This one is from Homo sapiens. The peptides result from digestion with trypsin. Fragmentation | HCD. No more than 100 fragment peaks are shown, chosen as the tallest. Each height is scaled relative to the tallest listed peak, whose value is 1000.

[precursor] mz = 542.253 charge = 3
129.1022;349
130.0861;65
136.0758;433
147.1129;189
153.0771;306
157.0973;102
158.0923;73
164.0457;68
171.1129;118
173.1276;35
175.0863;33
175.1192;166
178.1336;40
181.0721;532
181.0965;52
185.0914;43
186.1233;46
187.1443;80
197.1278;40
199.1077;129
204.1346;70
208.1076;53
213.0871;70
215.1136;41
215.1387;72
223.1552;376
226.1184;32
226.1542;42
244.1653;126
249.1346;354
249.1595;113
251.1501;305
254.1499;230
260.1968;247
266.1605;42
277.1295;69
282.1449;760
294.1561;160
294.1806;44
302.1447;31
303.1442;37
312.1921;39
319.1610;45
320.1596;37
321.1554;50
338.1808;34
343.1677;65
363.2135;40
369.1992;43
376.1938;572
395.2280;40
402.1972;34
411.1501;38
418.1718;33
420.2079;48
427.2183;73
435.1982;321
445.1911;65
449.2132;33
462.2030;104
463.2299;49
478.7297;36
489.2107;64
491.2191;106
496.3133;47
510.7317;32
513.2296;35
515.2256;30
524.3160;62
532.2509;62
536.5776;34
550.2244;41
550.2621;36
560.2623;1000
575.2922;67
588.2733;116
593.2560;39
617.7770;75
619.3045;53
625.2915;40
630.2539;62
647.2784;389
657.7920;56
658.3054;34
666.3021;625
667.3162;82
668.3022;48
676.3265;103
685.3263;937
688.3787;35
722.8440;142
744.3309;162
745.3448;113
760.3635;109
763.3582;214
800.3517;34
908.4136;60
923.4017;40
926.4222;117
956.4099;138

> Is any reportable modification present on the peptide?
The answer is yes: carbamylation on the N-terminus.

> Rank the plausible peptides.
(+43.01)-HLPDYRDPPDGSGR, high, 99%

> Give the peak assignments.
immonium Y 136.0758
a1 153.0771
y1-NH3 158.0923
y1 175.1192
b1 181.0721
internal PD-CO 185.0914
internal PD 213.0871
y2-NH3 215.1136
a2 266.1605
b2 294.1561
y3-NH3 302.1447
y7^2 343.1677
a3 363.2135
y4 376.1938
internal DYR 435.1982
b7-NH3^2 462.2030
y9^2 478.7297
y5 491.2191
b8-NH3^2 510.7317
internal PDYR 532.2509
precursor-NH3^3 536.5776
internal DYRD 550.2244
y10^2 560.2623
y6 588.2733
y11^2 617.7770
internal PDYRD 647.2784
y12-NH3^2 657.7920
y12^2 666.3021
y7-H2O 667.3162
y7-NH3 668.3022
y7 685.3263
y13^2 722.8440
internal PDYRDP 744.3309
y8 800.3517
b7-NH3 923.4017

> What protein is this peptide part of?
CDKN2AIP N-terminal-like protein (CDKN2AIPNL, Q96HQ2), residues 47 to 60.

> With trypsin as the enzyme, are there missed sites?
1: after R6.

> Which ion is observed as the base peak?
That peak, m/z 560.2623, is y10^2: the last 10 residues (YRDPPDGSGR), charge 2+.

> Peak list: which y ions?
y1, y4, y5, y6, y7, y8, y9, y10, y11, y12 and y13.